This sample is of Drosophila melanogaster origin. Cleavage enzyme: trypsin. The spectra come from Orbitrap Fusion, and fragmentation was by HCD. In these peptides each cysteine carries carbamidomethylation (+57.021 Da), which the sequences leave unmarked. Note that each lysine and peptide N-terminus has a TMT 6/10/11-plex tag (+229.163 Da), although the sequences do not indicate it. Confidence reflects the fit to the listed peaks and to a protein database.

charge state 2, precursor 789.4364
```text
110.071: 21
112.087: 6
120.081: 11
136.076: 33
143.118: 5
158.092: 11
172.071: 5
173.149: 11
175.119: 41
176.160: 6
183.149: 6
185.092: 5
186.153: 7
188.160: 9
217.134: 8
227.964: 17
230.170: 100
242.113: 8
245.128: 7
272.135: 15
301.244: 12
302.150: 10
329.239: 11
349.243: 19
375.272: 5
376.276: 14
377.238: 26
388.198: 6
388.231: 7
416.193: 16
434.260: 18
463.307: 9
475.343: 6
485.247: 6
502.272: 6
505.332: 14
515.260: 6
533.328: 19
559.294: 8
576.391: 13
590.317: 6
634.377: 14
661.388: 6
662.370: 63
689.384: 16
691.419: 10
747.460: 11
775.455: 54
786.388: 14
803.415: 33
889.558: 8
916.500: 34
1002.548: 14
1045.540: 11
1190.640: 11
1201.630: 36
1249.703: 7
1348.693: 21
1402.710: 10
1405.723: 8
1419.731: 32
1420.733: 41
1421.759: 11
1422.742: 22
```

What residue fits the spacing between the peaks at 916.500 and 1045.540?
Measured gap 129.040 versus residue mass 129.043: a match to glutamate (E).

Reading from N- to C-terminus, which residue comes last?
The residue is arginine (R).

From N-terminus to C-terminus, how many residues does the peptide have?
Peptide length = 12 residues.

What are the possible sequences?
#1 FGVELPFGNVNR	0.99

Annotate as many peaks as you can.
R-NH3 immonium: 112.087
F immonium: 120.081
y1-NH3: 158.092
internal-GN: 172.071
y1: 175.119
internal-PF-CO: 217.134
tag ion: 230.170
internal-PF: 245.128
y2-NH3: 272.135
internal-PFG: 302.150
a1: 349.243
b1: 377.238
y3: 388.231
internal-PFGN: 416.193
b2: 434.260
y4-NH3: 485.247
y4: 502.272
a3: 505.332
internal-PFGNV: 515.260
b3: 533.328
y5: 559.294
a4: 634.377
b4: 662.370
a5: 747.460
b5: 775.455
y7-NH3: 786.388
y7: 803.415
y8: 916.500
y9: 1045.540
b9: 1190.640
y11: 1201.630

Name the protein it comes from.
Exonuclease mut-7 homolog (Nbr, Q9VIF1), residues 533 to 544.

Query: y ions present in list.
y1, y3, y4, y5, y7, y8, y9 and y11.

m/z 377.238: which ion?
The ion observed at m/z 377.238 is b1. It represents the first residue (F), charge 1+.

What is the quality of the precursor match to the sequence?
The calculated m/z comes out at 789.4355, for an error of +1.1 ppm.